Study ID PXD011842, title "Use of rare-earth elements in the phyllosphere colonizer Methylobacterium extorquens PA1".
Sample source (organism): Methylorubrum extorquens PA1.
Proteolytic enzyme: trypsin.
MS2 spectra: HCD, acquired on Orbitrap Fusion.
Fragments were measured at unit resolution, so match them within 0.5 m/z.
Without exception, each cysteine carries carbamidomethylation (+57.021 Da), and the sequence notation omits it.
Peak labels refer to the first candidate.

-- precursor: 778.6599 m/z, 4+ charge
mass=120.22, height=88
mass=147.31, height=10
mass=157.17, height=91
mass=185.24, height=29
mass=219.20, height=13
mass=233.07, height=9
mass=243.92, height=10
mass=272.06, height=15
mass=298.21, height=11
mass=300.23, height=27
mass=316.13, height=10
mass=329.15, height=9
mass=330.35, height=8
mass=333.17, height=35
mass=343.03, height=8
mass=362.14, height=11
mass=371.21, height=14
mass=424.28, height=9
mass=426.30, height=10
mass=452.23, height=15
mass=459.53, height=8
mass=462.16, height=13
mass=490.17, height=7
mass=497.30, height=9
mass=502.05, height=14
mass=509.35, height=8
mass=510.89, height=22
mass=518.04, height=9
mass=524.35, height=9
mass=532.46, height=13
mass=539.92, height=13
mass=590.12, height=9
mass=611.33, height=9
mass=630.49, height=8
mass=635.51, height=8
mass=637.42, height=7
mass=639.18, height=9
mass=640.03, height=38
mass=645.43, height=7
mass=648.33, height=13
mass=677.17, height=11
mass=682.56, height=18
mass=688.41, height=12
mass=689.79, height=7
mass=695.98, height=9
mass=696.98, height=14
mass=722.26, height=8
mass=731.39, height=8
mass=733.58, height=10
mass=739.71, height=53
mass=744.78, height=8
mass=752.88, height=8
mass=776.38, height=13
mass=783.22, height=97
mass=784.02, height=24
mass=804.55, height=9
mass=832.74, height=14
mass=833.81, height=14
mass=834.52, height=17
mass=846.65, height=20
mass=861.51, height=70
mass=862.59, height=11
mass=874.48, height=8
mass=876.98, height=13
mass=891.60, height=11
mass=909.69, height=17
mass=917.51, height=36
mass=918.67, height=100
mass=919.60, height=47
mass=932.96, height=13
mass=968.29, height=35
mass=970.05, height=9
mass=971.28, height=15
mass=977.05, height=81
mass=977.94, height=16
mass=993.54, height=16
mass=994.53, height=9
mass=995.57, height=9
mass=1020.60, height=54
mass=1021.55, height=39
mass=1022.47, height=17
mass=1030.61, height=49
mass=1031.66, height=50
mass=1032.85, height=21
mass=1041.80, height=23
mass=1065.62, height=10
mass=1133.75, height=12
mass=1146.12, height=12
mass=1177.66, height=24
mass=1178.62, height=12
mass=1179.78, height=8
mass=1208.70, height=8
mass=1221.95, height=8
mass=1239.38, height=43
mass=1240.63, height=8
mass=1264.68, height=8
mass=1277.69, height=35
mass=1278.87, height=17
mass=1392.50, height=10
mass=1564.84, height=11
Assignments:
333.17,y2 +WK
648.33,y5 +ADE
776.38,y6 +K
1020.60,y8 +PF
510.89,y8 2+
1133.75,y9 +L
1277.69,y11 +GS
695.98,y12 2+ +I
739.71,y13 2+ +S
1564.84,y14 +S
783.22,y14 2+
832.74,y15 2+ +V
918.67,y17 2+ +DG
968.29,y18 2+ +V
1041.80,y19 2+ +F
185.24,b2 +AI
300.23,b3 +D
371.21,b4 +A
804.55,b9
917.51,b10 +L
459.53,b10 2+
1030.61,b11 +L
1177.66,b12 +F
424.28,b5-H2O
157.17,a2
462.16,y3 or y7 2+
120.22,imm F
1021.55,y8 isotope
1178.62,b12 isotope
1278.87,y11 isotope
Peptide: AIDAAGHPALLFVDGVSSIGSLPFKADEWK
Chance of being right: 99%
Modified residues: none
Theoretical neutral mass: 3110.6077 Da
Mass error: +0.9 ppm
Measured neutral mass: 3110.610 Da